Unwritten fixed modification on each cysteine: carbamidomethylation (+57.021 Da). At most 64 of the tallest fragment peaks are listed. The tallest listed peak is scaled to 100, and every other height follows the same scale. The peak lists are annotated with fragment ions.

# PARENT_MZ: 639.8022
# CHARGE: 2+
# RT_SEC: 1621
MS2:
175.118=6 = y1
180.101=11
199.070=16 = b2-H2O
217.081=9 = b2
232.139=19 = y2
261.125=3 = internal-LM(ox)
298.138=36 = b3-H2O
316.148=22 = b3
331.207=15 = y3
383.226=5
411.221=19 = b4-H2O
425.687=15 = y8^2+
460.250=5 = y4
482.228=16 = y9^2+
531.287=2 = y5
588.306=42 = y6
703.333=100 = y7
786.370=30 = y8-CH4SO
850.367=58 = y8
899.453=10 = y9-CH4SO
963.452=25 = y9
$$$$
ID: ESVLM(ox)DGAEVGR
Assignment confidence: 0.65
Other candidates: ESVIM(ox)DGAEVGR (prob. 0.35)
The sequence fits with Ile and with Leu.
Measured neutral mass: 1277.590 Da

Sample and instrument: Recorded for this sample: organism: Homo sapiens; material: dental calculus (archaeological); extract: SP3 protein extraction, trypsin digest. Protease for the digest: trypsin. Recorded on Q Exactive.